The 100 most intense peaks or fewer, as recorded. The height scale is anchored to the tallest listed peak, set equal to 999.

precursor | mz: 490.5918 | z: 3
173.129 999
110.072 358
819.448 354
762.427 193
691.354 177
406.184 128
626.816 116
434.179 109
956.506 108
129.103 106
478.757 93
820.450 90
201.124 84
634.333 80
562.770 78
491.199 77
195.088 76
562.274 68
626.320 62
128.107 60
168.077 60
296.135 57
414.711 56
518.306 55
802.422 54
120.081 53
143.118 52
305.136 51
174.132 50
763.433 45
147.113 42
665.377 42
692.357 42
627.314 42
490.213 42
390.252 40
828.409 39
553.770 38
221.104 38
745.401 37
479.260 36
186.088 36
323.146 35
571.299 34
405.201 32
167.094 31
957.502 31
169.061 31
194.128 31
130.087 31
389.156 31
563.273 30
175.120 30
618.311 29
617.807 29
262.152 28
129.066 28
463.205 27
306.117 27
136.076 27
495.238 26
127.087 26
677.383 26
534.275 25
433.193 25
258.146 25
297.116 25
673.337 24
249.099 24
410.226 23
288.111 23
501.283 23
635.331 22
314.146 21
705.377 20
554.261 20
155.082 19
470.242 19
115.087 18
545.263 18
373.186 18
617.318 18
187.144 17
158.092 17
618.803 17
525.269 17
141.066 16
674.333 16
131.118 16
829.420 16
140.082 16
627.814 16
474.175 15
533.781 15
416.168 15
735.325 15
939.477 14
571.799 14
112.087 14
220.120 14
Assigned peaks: 110.072 (imm H), 112.087 (imm R-NH3), 120.081 (imm F), 127.087 (internal-GP-CO), 129.103 (y1-H2O), 130.087 (y1-NH3), 147.113 (y1), 155.082 (internal-GP), 158.092 (internal-QG-CO), 167.094 (internal-HG-CO), 173.129 (a2), 174.132 (a2+i), 186.088 (internal-QG), 195.088 (internal-HG), 201.124 (b2), 314.146 (internal-QGQ), 323.146 (internal-GQH), 373.186 (internal-PFQ), 410.226 (y7(2+)), 470.242 (y8-NH3(2+)), 478.757 (y8(2+)), 479.260 (y8(2+)+i), 501.283 (y4-NH3), 518.306 (y4), 533.781 (y9-H2O(2+)), 534.275 (y9-NH3(2+)), 571.299 (y10(2+)), 571.799 (y10(2+)+i), 626.320 (y11-H2O(2+)), 626.816 (y11-NH3(2+)), 627.314 (y11-NH3(2+)+i), 627.814 (y11-NH3(2+)+2i), 665.377 (y5), 745.401 (y6-NH3), 762.427 (y6), 763.433 (y6+i), 802.422 (y7-NH3), 819.448 (y7), 820.450 (y7+i), 939.477 (y8-NH3), 956.506 (y8), 957.502 (y8+i)
Proposed sequence: SLQGQHGPFQSRK (99%)
Intensity explained: 62%
Bond coverage: 8 of 12
Neutral mass: 1468.754 Da
Cleavage: one end was not made by the enzyme
Stretches of unproven order: S1-L2, G4-Q5, Q10-R12

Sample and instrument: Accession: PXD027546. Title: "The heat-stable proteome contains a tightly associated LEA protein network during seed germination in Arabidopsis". Sample organism: Arabidopsis thaliana. The study follows Arabidopsis seed germination over 72 hours, from dry seed through 24, 36, 48, 60 and 72 hours after imbibition. It focuses on the heat-stable proteome, including late embryogenesis abundant proteins, alongside primary metabolites. Three biological replicates per time point were used for proteomics. Experimental condition: strain: Col-0; genotype: wild type; extract: heat-stable protein fraction. The digesting enzyme was trypsin. Precursors were fragmented using HCD; instrument: Q Exactive HF.